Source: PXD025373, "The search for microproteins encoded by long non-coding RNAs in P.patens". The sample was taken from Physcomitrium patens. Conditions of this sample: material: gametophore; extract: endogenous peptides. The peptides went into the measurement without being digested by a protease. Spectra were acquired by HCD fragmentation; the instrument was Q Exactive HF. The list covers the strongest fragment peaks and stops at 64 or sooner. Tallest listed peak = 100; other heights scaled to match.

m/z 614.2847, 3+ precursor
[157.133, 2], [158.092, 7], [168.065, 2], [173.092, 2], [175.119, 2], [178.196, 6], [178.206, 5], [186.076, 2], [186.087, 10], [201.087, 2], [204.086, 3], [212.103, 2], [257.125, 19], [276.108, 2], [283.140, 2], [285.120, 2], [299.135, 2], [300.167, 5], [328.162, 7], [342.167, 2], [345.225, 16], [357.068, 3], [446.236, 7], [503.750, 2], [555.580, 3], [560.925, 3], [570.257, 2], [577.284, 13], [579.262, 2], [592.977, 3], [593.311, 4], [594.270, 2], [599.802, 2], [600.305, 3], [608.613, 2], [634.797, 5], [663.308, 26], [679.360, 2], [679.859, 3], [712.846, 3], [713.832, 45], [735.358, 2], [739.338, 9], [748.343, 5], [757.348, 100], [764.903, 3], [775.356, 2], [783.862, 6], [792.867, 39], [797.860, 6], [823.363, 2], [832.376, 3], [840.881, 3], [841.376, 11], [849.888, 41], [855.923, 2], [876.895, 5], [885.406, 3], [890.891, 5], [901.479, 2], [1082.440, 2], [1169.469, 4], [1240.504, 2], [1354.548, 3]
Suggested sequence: AANASTGDFDRTSSDGLR, near certain, 99%
Formula: C73H117N25O31
Calculated mass: 1839.8347 Da
Precursor mass error: -1.3 ppm
Intensity explained: 76%
Cleavages seen: 13 of 17
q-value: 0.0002
From protein: Dehydrin (LOC112282923, A9U2L3)
Position in protein: 141-158
Precursor neutral mass: 1839.832 Da
Stretches of unproven order: T12-D15, G16-L17
Annotated peaks: 158.092 y1-NH3, 175.119 y1, 186.087 int. AN, 257.125 b3, 300.167 a4, 328.162 b4, 345.225 y3, 446.236 y8++, 503.750 y9++, 577.284 y10++, 608.613 precursor-NH3+++, 634.797 y11++, 663.308 y12++, 713.832 y13++, 735.358 y7, 748.343 y14-H2O++, 757.348 y14++, 783.862 y15-H2O++, 792.867 y15++, 840.881 y16-H2O++, 841.376 y16-NH3++, 849.888 y16++, 876.895 y17-NH3++, 885.406 y17++